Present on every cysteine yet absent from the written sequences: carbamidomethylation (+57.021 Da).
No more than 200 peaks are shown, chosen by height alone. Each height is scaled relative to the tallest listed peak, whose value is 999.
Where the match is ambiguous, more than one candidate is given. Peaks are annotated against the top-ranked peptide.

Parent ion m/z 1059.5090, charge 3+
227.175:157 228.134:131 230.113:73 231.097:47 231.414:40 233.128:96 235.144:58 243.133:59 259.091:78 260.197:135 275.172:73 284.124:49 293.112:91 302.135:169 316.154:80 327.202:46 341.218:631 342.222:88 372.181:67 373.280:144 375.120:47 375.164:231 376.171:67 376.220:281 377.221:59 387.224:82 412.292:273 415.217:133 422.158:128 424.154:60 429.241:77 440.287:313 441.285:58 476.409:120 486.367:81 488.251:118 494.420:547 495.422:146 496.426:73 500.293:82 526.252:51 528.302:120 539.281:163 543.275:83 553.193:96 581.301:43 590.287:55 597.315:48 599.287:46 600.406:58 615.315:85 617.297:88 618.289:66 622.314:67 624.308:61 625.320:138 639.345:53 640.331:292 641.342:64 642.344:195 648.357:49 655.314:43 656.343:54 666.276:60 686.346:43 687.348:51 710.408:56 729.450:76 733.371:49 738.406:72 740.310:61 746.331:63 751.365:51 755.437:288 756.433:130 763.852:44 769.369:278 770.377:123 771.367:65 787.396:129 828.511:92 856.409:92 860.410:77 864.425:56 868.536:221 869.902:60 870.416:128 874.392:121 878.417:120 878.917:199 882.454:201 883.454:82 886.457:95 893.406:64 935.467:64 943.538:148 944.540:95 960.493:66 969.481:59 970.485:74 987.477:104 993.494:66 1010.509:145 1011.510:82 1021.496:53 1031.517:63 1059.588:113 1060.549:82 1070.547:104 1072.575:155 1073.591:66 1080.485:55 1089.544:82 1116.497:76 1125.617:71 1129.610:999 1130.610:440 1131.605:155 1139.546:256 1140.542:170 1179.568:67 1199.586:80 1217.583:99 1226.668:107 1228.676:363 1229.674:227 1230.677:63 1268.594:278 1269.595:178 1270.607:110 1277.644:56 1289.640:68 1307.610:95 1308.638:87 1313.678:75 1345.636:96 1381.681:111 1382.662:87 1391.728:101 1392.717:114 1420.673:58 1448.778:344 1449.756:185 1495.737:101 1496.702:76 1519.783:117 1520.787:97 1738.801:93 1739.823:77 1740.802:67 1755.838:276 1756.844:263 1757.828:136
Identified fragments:
m/z 275.172: y2 +QK
m/z 376.220: y3 +T
m/z 539.281: y4 +Y
m/z 640.331: y5 +T
m/z 769.369: y6 +E
m/z 882.454: y7 +L
m/z 1010.509: y8 +Q
m/z 1139.546: y9 +E
m/z 1268.594: y10 +E
m/z 1381.681: y11 +L
m/z 1496.702: y12 +N[+0.9840]
m/z 878.917: y14++ +PY
m/z 935.467: y15++ +L
m/z 1495.737: y24++
m/z 302.135: b3 +VSD
m/z 415.217: b4 +L
m/z 528.302: b5 +I
m/z 642.344: b6 +N
m/z 755.437: b7 +I
m/z 886.457: b8 +M
m/z 1307.610: b11 +YEE
m/z 1420.673: b12 +L
m/z 622.314: y5-H2O
m/z 751.365: y6-H2O
m/z 993.494: y8-NH3
m/z 1738.801: y14-H2O
m/z 869.902: y14-H2O++
m/z 870.416: y14-NH3++
m/z 284.124: b3-H2O
m/z 625.320: b6-NH3
m/z 738.406: b7-NH3
m/z 1031.517: b9-H2O
m/z 387.224: a4
m/z 341.218: LIN internal
m/z 422.158: YEE internal
m/z 424.154: MYE internal
m/z 553.193: MYEE internal
m/z 342.222: LIN internal 13C
m/z 377.221: y3 13C
m/z 770.377: y6 13C
m/z 883.454: y7 13C
m/z 1011.510: y8 13C
m/z 1140.542: y9 13C
m/z 1269.595: y10 13C
m/z 1270.607: y10 13C2
Likeliest peptide: VSDLINIMYEELPYN[+0.9840]LEEQLETYTQK - 0.65 or VSDLINIMYEELPYNLEEQLETYTQK selected as M+1 - 0.25
Protein match: Pyruvate dehydrogenase E1 component subunit alpha (BATR1942_05060, A0ABN3Z841); Taxon: Bacillus atrophaeus; Neutral mass: 3175.505 Da

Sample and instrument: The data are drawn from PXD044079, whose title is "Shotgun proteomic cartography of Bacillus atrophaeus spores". Source species: Bacillus atrophaeus ATCC 9372. Shotgun proteomics was used to catalogue the proteome of Bacillus atrophaeus spores, a biological indicator used to test decontamination procedures. Four spore protein samples were analysed. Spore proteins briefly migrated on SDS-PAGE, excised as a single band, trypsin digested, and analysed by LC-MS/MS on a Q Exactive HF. Sample conditions: strain: ATCC 9372; material: spores; extract: SDS-PAGE single band, trypsin digest. Protease: trypsin. Instrument | Q Exactive HF.